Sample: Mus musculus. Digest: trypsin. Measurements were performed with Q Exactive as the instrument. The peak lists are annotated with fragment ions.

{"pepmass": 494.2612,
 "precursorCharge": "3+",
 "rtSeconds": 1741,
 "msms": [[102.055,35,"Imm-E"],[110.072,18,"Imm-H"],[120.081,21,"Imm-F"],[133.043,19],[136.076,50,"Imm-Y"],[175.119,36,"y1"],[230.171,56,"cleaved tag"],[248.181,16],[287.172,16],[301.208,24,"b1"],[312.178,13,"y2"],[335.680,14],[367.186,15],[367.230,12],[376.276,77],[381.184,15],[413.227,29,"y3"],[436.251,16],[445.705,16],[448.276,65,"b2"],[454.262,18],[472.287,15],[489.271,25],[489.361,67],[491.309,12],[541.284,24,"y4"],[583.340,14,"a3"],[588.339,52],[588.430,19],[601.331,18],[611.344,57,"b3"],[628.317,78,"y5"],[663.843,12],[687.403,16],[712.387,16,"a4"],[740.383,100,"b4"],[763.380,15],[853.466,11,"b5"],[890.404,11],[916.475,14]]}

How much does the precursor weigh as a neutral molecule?
1479.762 Da = 3 × (m/z − 1.00728).

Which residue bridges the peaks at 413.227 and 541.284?
Measured gap 128.057 versus residue mass 128.059: a match to glutamine (Q).

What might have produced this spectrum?
[TMT6plex]-AFYELSQTHR
Est. probability: 99%

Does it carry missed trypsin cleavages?
There are none.

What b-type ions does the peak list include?
b1, b2, b3, b4 and b5.

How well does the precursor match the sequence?
Theory gives m/z 494.2630; the error is then -3.7 ppm.

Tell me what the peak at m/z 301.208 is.
Peak m/z 301.208 -> b1: the first residue (A), charge 1+.